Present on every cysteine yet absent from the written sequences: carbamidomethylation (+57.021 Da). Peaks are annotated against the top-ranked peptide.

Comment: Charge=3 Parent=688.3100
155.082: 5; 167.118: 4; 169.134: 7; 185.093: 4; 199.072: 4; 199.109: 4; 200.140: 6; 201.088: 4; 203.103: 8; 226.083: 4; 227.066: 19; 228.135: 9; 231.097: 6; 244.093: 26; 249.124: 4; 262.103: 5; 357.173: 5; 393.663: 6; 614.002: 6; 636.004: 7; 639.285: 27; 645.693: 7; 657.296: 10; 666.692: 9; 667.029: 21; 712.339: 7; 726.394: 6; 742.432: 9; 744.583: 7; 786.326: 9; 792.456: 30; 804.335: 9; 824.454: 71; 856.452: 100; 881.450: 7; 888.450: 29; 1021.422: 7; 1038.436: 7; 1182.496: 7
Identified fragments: 262.10: y(2)+, 881.45: y(7)+, 201.09: b(2)+, 657.30: b(6)+, 804.34: b(7)+, 1038.44: b(9)+, 1182.50: b(11)+, 712.34: b(13)++, 244.09: y(2)-H2O+, 639.29: b(6)-H2O+, 786.33: b(7)-H2O+, 393.66: b(7)-H2O++, 1021.42: b(9)-NH3+
Call: EAARDNM[Oxidation]FSGSKINYTEN
Estimated confidence: 90%
Next best: nothing close
Modifications: oxidation on M7; Elemental formula: C85H131N25O33S; Theoretical neutral mass: 2061.9062 Da; Bonds covered: 7 of 17; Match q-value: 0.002; Protein match: Glucose-6-phosphate isomerase (Gpi, P06745); Organism: Mus musculus; Precursor neutral mass: 2061.908 Da

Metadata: Enzyme field: none; sample not digested. Instrument | Q Exactive.